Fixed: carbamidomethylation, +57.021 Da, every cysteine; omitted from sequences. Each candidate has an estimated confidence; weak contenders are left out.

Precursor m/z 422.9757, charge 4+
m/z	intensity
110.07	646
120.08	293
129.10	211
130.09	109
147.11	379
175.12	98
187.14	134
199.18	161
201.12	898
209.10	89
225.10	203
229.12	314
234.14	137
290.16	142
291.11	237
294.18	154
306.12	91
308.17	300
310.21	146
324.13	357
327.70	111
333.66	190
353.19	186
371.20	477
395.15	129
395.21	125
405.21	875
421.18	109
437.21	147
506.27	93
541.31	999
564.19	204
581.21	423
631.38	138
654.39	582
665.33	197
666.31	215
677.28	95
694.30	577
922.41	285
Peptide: CPHADILDILGIHSK
Probability correct: 99%
Error: +1.3 ppm | Matched intensity: 71% | Bonds covered: 9 of 14 | Species: Mus musculus | Stretches of unproven order: C1-H3, A4-D5, L7-D8, G11-I12
Ions assigned: 147.11 (y1 +K), 234.14 (y2 +S), 371.20 (y3 +H), 541.31 (y5 +GI), 654.39 (y6 +L), 327.70 (y6²⁺), 395.15 (b3 +CPH), 581.21 (b5 +AD), 291.11 (b5²⁺), 694.30 (b6 +I), 922.41 (b8 +LD), 129.10 (y1-H2O), 130.09 (y1-NH3), 353.19 (y3-H2O), 201.12 (int DI-CO), 209.10 (int HA), 225.10 (int HS), 229.12 (int DI), 308.17 (int GIH), 324.13 (int HAD), 395.21 (int GIHS), 421.18 (int PHAD), 437.21 (int HADI), 110.07 (immonium H)

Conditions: Sample origin: Mus musculus. enzyme=trypsin. The peptide ions were fragmented by HCD; the mass spectrometer was Orbitrap Exploris 480.